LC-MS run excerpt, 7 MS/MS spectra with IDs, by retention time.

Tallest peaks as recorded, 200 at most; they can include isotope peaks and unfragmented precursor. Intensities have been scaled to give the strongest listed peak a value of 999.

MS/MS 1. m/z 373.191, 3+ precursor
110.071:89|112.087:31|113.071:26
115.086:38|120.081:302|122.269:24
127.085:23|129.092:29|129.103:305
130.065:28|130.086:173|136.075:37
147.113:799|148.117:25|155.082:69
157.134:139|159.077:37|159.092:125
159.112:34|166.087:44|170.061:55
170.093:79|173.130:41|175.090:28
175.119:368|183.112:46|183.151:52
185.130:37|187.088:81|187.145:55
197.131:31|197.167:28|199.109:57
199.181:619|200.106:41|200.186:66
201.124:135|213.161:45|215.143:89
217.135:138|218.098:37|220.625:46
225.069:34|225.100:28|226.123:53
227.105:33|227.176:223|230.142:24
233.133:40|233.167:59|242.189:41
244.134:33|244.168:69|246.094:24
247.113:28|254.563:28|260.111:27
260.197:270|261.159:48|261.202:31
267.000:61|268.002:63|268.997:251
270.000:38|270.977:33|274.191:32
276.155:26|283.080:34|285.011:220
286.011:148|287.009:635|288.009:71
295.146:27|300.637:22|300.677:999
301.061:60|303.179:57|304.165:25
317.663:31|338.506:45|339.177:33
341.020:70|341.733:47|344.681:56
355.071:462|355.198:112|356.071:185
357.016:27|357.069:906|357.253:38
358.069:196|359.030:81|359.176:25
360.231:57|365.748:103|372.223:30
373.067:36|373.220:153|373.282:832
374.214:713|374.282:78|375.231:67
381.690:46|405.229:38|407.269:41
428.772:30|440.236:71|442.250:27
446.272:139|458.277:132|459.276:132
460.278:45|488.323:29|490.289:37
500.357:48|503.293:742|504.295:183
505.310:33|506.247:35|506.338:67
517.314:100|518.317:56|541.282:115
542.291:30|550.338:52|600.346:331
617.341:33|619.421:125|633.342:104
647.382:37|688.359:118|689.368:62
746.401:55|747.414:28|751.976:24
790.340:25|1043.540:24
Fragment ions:
175.119	y1 +R
303.179	y2 +Q
440.236	y3 +H
220.625	y3^2
541.282	y4 +T
688.359	y5 +F
344.681	y5^2
246.094	b2 +NM
218.098	a2
110.071	imm(H)
112.087	imm(R-NH3)
120.081	imm(F)
689.368	y5 iso1
Top candidate: NMALFTHQR
Est. probability: 90%
Alternatives: none in contention
Calculated monoisotopic mass: 1116.5498 Da; Backbone bonds with an ion: 6 of 8; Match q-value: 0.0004; Taxon: Bos taurus; Precursor neutral mass: 1116.551 Da

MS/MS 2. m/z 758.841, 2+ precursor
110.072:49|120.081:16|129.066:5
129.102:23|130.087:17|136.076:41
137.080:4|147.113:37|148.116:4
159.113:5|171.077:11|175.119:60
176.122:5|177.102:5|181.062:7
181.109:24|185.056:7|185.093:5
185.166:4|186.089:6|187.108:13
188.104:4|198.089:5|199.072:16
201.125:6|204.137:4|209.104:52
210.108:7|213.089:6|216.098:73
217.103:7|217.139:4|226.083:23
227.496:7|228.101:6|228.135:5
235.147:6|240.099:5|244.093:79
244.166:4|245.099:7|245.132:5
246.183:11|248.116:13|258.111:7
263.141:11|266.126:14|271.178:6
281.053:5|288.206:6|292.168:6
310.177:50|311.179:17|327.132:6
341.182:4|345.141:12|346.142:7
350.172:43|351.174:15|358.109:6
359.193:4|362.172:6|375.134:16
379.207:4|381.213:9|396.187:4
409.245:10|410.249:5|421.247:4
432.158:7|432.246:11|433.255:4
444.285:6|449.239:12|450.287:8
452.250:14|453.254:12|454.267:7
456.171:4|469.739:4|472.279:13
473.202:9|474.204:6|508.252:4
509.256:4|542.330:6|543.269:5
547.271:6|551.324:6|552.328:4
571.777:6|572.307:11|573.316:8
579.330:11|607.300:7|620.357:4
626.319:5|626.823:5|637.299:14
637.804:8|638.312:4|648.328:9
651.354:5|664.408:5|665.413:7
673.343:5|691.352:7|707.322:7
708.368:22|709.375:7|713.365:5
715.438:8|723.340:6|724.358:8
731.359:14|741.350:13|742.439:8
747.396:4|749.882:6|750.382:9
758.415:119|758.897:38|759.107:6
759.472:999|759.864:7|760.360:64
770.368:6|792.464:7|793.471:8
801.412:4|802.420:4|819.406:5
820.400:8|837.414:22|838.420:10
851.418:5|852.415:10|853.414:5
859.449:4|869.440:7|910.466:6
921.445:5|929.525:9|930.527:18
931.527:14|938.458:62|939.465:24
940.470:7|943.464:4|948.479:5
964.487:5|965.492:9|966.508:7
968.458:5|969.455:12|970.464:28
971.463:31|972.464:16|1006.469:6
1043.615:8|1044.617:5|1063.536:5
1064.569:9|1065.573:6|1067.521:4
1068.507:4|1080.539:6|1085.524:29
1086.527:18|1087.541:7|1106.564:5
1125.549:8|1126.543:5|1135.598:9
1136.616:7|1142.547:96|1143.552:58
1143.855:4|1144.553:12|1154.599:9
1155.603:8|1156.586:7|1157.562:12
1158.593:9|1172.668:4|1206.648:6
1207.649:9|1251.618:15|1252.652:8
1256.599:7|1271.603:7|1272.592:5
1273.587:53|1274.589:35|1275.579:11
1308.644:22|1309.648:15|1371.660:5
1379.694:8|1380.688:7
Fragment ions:
175.119	y1 +R
450.287	y3 +FK
579.330	y4 +E
708.368	y5 +E
837.414	y6 +E
938.458	y7 +T
469.739	y7^2
1085.524	y8 +F
543.269	y8^2
1142.547	y9 +G
571.777	y9^2
1273.587	y10 +M
637.299	y10^2
244.093	b2 +NE
375.134	b3 +M
432.158	b4 +G
433.255	y3-NH3
691.352	y5-NH3
819.406	y6-H2O
921.445	y7-NH3
1067.521	y8-H2O
1068.507	y8-NH3
226.083	b2-H2O
358.109	b3-NH3
216.098	a2
120.081	imm(F)
176.122	y1 iso1
217.103	a2 iso1
245.099	b2 iso1
637.804	y10^2 iso1
709.375	y5 iso1
838.420	y6 iso1
939.465	y7 iso1
940.470	y7 iso2
1086.527	y8 iso1
1143.552	y9 iso1
1144.553	y9 iso2
1274.589	y10 iso1
Top candidate: NEMGFTEEEFKR
Est. probability: 99%
Alternatives: none in contention
Calculated monoisotopic mass: 1515.6664 Da; Backbone bonds with an ion: 9 of 11; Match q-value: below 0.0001; Taxon: Bos taurus; Precursor neutral mass: 1515.667 Da

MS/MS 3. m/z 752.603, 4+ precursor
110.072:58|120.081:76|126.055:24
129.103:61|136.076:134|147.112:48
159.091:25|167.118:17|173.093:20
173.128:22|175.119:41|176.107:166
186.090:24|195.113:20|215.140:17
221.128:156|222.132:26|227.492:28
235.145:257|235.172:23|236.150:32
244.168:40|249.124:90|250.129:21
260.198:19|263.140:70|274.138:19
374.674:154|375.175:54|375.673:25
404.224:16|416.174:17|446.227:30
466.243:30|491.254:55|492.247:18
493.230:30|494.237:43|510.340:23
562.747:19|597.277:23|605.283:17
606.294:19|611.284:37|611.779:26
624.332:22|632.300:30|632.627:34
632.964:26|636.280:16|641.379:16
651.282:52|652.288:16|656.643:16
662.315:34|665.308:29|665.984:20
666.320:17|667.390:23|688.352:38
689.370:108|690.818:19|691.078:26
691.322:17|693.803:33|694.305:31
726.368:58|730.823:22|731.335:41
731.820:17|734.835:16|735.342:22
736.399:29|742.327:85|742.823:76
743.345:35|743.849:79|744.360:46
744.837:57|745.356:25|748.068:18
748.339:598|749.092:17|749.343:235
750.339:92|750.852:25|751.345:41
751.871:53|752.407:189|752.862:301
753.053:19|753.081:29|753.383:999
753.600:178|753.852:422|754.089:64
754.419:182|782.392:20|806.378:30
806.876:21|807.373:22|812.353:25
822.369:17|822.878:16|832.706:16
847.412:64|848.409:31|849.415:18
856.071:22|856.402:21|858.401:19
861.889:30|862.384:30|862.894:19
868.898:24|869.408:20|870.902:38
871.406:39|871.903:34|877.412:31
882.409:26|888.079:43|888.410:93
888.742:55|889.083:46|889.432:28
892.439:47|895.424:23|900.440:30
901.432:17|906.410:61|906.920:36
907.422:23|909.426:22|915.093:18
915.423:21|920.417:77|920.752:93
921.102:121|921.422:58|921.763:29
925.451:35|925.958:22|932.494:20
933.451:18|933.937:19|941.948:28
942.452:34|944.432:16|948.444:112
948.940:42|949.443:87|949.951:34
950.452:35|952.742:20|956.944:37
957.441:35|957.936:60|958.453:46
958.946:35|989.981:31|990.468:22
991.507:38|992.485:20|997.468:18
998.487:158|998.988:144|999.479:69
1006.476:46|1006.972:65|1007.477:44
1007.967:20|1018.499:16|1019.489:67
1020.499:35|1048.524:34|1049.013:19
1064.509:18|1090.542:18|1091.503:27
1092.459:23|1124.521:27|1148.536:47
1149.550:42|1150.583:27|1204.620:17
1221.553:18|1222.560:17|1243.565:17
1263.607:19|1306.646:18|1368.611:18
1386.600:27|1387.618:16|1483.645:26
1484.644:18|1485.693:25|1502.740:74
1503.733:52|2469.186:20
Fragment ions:
175.119	y1 +R
404.224	y4 +ATG
491.254	y5 +S
651.282	y6 +C[+57.0215]
748.339	y7 +P
374.674	y7^2
847.412	y8 +V
948.444	y9 +T
1019.489	y10 +A
1148.536	y11 +E
888.079	y23^3
920.417	y24^3 +P
249.124	b2 +FT
605.283	b10^2
735.342	b12^2 +ME
662.315	b11-NH3^2
221.128	a2
120.081	imm(F)
222.132	a2 iso1
250.129	b2 iso1
375.175	y7^2 iso1
375.673	y7^2 iso2
652.288	y6 iso1
749.343	y7 iso1
848.409	y8 iso1
849.415	y8 iso2
888.410	y23^3 iso1
888.742	y23^3 iso2
889.083	y23^3 iso3
920.752	y24^3 iso1
949.443	y9 iso1
950.452	y9 iso2
1020.499	y10 iso1
Top candidate: FTPPPRPQQC[+57.0215]MEFDKEATVPC[+57.0215]SATGR
Est. probability: 90%
Alternatives: none in contention
Calculated monoisotopic mass: 3006.3786 Da; Backbone bonds with an ion: 13 of 25; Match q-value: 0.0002; Taxon: Bos taurus; Precursor neutral mass: 3006.383 Da

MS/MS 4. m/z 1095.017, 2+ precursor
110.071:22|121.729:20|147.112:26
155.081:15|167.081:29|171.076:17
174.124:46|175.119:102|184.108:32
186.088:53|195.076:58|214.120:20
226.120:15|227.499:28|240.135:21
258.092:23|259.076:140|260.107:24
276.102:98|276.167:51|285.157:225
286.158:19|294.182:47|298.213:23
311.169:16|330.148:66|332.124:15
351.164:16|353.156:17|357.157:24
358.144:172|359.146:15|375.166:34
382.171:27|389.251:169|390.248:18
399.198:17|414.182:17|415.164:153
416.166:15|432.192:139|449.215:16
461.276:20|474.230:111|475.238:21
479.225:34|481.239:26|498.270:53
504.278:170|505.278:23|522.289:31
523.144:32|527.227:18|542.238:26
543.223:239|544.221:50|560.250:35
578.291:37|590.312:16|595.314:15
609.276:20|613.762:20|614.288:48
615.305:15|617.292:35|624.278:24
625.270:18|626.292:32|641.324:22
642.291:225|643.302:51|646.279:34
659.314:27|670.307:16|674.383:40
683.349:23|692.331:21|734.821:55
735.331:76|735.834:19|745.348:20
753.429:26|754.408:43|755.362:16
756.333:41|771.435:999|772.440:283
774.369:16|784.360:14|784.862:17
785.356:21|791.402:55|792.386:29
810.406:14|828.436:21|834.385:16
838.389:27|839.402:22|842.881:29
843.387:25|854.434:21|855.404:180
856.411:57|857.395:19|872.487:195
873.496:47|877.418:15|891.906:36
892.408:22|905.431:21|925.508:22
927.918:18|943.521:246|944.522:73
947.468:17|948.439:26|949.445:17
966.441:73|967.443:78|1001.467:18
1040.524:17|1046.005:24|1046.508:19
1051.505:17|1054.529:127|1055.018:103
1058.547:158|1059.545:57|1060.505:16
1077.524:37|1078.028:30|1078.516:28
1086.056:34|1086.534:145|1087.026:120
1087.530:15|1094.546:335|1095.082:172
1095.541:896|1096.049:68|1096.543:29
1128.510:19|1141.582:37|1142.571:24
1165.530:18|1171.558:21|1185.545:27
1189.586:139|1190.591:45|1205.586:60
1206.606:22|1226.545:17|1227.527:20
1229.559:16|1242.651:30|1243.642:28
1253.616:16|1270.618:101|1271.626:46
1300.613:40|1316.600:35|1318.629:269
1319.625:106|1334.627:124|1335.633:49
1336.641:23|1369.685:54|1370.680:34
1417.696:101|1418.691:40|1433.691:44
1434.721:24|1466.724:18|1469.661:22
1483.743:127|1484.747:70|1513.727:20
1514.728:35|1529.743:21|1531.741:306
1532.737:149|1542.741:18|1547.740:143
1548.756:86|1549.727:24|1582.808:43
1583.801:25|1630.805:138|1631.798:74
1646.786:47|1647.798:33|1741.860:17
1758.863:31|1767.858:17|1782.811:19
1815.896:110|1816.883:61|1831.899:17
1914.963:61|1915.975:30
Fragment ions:
175.119	y1 +R
276.167	y2 +T
389.251	y3 +L
504.278	y4 +D
674.383	y6 +GI
771.435	y7 +P
872.487	y8 +T
943.521	y9 +A
1058.547	y10 +D
1205.586	y11 +M[+15.9949]
1334.627	y12 +E
1433.691	y13 +V
1547.740	y14 +N
774.369	y14^2
1831.899	y17 +GQV
259.076	b2 +[-17.0265]-QM[+15.9949]
358.144	b3 +V
415.164	b4 +G
543.223	b5 +Q
642.291	b6 +V
756.333	b7 +N
855.404	b8 +V
753.429	y7-H2O
754.408	y7-NH3
925.508	y9-H2O
1141.582	y11-CH4SO
1316.600	y12-H2O
1483.743	y14-CH4SO
1529.743	y14-H2O
1582.808	y15-CH4SO
195.076	b2-CH4SO
351.164	b4-CH4SO
479.225	b5-CH4SO
578.291	b6-CH4SO
624.278	b6-H2O
625.270	b6-NH3
692.331	b7-CH4SO
791.402	b8-CH4SO
966.441	b9-H2O
330.148	a3
155.081	int(PG)
186.088	int(GQ)
214.120	int(VN)
285.157	int(VGQ)
399.198	int(GQVN)
432.192	int(M[+15.9949]VGQ)
286.158	int(VGQ) iso1
359.146	b3 iso1
416.166	b4 iso1
505.278	y4 iso1
544.221	b5 iso1
772.440	y7 iso1
856.411	b8 iso1
873.496	y8 iso1
944.522	y9 iso1
967.443	b9-H2O iso1
1059.545	y10 iso1
1335.633	y12 iso1
1336.641	y12 iso2
1484.747	y14-CH4SO iso1
1548.756	y14 iso1
1583.801	y15-CH4SO iso1
Top candidate: [-17.0265]-QM[+15.9949]VGQVNVEM[+15.9949]DATPGIDLTR
Est. probability: 99%
Alternatives: none in contention
Calculated monoisotopic mass: 2188.0140 Da; Backbone bonds with an ion: 17 of 19; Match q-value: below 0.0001; Taxon: Bos taurus; Precursor neutral mass: 2188.019 Da

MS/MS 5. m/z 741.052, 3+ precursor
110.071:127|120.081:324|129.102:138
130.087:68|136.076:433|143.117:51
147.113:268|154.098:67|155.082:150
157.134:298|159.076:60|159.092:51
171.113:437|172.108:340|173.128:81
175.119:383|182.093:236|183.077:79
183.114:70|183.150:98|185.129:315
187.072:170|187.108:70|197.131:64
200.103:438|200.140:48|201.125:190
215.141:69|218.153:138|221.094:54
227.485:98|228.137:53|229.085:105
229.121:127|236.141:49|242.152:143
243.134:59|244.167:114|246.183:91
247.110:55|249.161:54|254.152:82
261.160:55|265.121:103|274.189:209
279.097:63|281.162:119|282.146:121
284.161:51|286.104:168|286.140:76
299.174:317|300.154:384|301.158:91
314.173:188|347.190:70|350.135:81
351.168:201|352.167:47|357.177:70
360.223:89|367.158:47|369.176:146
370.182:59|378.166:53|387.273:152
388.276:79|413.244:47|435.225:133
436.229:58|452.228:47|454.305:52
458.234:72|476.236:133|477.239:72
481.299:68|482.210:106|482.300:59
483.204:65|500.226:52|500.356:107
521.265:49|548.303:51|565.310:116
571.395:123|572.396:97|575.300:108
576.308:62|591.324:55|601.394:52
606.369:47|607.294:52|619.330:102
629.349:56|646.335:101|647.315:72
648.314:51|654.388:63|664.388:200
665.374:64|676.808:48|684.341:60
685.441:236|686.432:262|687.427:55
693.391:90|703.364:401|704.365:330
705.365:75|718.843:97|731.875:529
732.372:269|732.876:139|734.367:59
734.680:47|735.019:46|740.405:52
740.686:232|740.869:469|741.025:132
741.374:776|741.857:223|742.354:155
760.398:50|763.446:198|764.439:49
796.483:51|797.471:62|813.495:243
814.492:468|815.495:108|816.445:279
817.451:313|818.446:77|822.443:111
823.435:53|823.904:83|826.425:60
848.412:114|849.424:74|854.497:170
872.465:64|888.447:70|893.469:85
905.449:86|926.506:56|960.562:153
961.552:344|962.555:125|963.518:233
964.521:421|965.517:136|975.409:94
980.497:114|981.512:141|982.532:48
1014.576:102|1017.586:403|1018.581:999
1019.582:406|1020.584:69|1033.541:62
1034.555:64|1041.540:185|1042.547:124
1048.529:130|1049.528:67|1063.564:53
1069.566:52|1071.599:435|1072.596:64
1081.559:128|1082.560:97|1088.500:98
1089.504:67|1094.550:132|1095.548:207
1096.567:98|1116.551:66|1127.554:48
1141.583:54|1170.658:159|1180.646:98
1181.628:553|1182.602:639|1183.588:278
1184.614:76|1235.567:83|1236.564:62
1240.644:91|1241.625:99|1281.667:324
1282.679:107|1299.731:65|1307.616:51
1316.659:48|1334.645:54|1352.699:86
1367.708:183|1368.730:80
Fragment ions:
147.113	y1 +K
246.183	y2 +V
360.223	y3 +N
606.369	y5 +FV
693.391	y6 +S
822.443	y7 +E
893.469	y8 +A
980.497	y9 +S
1081.559	y10 +T
1180.646	y11 +V
963.518	y18^2
159.076	b2 +GT
452.228	b5 +HGV
565.310	b6 +I
664.388	b7 +V
763.446	b8 +V
926.506	b9 +Y
1041.540	b10 +D
521.265	b10^2
129.102	y1-H2O
130.087	y1-NH3
1063.564	y10-H2O
110.071	imm(H)
120.081	imm(F)
136.076	imm(Y)
1042.547	b10 iso1
1082.560	y10 iso1
Top candidate: GTHGVIVVYDVTSAESFVNVK
Est. probability: 90%
Alternatives: none in contention
Calculated monoisotopic mass: 2220.1426 Da; Backbone bonds with an ion: 17 of 20; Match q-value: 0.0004; Taxon: Bos taurus; Precursor neutral mass: 2220.134 Da
Further peaks fit a co-eluting peptide: LGEYGFQNALIVR/2 at m/z 740.40, with b2 171.113, y1 175.119, y2 274.189, b3 300.154, y3 387.273, y4 500.356, y5 571.395, y6 685.441, y7 813.495, y8 960.562, y9 1017.586

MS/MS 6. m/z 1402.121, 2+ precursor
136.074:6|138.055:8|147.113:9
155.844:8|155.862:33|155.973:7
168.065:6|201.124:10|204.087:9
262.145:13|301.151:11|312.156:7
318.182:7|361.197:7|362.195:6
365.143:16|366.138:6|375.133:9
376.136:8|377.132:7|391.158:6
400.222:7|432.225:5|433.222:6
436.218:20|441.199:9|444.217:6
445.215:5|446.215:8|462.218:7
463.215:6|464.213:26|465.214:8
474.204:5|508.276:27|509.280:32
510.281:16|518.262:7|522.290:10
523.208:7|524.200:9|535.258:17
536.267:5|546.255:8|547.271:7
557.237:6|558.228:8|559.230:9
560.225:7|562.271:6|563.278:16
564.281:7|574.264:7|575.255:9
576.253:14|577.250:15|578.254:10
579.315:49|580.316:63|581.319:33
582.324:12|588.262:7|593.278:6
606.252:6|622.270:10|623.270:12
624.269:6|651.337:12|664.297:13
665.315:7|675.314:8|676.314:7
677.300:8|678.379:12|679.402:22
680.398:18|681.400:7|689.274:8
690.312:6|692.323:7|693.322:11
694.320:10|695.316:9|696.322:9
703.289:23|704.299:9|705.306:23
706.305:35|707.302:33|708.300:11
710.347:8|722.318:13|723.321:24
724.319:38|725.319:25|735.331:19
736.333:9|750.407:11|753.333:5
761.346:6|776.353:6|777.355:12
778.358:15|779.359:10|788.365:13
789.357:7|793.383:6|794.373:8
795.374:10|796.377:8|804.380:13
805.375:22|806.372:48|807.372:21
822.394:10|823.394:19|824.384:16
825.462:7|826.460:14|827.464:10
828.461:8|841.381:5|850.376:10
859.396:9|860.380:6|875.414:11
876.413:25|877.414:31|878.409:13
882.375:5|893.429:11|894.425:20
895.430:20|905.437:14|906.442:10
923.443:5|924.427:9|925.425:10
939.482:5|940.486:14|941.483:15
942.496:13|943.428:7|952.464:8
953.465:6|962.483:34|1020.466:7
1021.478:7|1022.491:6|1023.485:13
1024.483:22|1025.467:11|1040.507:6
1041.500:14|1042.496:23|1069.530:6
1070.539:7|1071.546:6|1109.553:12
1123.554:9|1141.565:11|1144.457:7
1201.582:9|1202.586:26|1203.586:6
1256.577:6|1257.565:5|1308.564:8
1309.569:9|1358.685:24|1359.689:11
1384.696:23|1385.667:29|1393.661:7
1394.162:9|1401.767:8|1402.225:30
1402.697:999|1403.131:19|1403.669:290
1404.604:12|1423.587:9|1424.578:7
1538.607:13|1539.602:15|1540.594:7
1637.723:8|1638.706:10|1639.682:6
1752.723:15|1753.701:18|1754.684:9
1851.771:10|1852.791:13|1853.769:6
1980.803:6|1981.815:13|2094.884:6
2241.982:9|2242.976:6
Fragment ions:
147.113	y1 +K
535.258	y4 +C[+57.0215]EV
664.297	y5 +E
735.331	y6 +A
806.372	y7 +A
905.437	y8 +V
1020.466	y9 +D
1308.564	y11 +C[+57.0215]Q
1423.587	y12 +D
1538.607	y13 +D
1752.723	y15 +DV
1851.771	y16 +V
1980.803	y17 +E
365.143	b3 +YSN
464.213	b4 +V
563.278	b5 +V
710.347	b6 +F
952.464	b8 +LE
788.365	y7-H2O
789.357	y7-NH3
703.289	y12-H2O^2
546.255	b5-NH3
693.322	b6-NH3
1637.723	b14-H2O
1638.706	b14-NH3
436.218	a4
301.151	int(SNV)
400.222	int(SNVV)
136.074	imm(Y)
465.214	b4 iso1
564.281	b5 iso1
736.333	y6 iso1
807.372	y7 iso1
906.442	y8 iso1
953.465	b8 iso1
1021.478	y9 iso1
1309.569	y11 iso1
1539.602	y13 iso1
1540.594	y13 iso2
1981.815	y17 iso1
Top candidate: YSNVVFLEVDVDDC[+57.0215]QDVAAEC[+57.0215]EVK
Est. probability: 99%
Alternatives: none in contention
Calculated monoisotopic mass: 2802.2364 Da; Backbone bonds with an ion: 17 of 23; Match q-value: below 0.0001; Taxon: Bos taurus; Precursor neutral mass: 2802.227 Da

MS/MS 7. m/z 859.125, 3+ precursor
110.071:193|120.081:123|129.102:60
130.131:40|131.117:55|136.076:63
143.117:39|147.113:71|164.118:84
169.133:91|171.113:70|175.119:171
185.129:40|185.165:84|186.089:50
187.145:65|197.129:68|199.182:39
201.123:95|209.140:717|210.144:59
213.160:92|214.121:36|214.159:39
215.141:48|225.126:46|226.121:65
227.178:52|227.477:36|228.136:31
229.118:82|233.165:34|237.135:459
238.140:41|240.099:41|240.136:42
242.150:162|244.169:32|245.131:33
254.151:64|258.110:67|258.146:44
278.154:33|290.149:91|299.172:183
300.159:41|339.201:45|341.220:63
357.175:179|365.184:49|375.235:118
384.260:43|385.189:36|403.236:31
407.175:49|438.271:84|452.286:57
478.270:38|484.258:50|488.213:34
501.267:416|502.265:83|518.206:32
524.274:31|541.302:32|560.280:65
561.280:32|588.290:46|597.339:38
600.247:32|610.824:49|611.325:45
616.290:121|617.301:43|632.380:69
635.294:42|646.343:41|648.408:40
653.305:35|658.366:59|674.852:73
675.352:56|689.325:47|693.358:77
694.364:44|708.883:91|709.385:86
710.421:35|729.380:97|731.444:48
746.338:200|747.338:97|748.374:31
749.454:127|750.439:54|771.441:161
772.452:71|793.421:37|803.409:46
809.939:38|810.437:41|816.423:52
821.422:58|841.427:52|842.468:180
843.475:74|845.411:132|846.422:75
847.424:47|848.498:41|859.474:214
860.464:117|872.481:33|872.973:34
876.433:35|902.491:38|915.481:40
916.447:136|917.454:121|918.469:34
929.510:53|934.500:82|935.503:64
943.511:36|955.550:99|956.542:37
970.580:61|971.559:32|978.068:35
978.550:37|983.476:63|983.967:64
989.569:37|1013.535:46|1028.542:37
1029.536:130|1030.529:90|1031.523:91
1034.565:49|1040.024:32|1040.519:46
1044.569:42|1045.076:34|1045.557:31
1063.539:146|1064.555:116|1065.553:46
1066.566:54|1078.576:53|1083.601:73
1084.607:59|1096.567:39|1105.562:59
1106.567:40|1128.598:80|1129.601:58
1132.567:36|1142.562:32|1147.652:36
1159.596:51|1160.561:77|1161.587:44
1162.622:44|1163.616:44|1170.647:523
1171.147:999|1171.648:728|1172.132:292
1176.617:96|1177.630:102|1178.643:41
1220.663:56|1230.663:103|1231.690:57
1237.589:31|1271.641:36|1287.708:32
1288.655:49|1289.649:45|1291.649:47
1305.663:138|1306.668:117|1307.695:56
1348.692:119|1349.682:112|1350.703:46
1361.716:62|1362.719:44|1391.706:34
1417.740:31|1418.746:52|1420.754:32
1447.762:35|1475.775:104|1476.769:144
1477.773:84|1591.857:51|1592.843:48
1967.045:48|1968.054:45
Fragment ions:
175.119	y1 +R
290.149	y2 +D
560.280	y5 +GVN
689.325	y6 +E
746.338	y7 +G
845.411	y8 +V
916.447	y9 +A
1029.536	y10 +I
1128.598	y11 +V
821.422	y25^3
339.201	b3 +LPQ
452.286	b4 +L
648.408	b6 +PV
749.454	b7 +T
1034.565	b10 +PGM
1163.616	b11 +E
1348.692	b14 +GAG
1447.762	b15 +V
731.444	b7-H2O
561.280	y5 iso1
747.338	y7 iso1
846.422	y8 iso1
847.424	y8 iso2
917.454	y9 iso1
1129.601	y11 iso1
Top candidate: LPQLPVTPGMEGAGVVIAVGEGVNDR
Est. probability: 90%
Alternatives: none in contention
Calculated monoisotopic mass: 2574.3476 Da; Backbone bonds with an ion: 17 of 25; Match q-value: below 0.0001; Taxon: Bos taurus; Precursor neutral mass: 2574.353 Da

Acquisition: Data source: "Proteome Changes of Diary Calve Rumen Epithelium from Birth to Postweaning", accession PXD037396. Organism of origin: Bos taurus. The sample was digested using trypsin. The peptide ions were fragmented by HCD; the mass spectrometer was Q Exactive HF.